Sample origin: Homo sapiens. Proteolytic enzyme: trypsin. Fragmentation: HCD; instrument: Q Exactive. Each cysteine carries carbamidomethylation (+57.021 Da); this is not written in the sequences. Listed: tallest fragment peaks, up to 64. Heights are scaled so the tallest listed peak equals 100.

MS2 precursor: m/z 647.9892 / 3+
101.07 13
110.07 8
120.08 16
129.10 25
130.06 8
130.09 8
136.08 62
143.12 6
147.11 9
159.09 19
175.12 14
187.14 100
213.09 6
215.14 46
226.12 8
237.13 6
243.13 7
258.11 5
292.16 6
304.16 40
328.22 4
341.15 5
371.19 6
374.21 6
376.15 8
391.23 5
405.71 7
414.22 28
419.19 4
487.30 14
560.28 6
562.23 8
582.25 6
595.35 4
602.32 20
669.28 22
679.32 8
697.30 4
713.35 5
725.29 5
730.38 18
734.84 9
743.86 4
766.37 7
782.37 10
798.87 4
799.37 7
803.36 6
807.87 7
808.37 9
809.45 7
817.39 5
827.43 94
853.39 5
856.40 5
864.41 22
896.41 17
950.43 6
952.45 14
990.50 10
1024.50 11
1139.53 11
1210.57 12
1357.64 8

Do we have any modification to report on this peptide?
The answer is no.

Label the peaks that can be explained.
175.12: y(1) +R, 304.16: y(2) +E, 419.19: y(3) +D, 582.25: y(4) +Y, 669.28: y(5) +S, 782.37: y(6) +L, 896.41: y(7) +N, 1024.50: y(8) +K, 1139.53: y(9) +D, 1210.57: y(10) +A, 1357.64: y(11) +F, 679.32: y(11)++, 807.87: y(13)++ +EQ, 864.41: y(14)++ +L, 215.14: b(2) +TL, 328.22: b(3) +L, 734.84: y(12)-NH3++, 798.87: y(13)-H2O++, 799.37: y(13)-NH3++, 187.14: a(2), 243.13: internal LE, 258.11: internal EQ, 371.19: internal LEQ, 101.07: Q immonium, 120.08: F immonium, 136.08: Y immonium, 808.37: y(13)++ iso1

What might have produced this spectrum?
TLLEQFADKNLSYDER [0.99]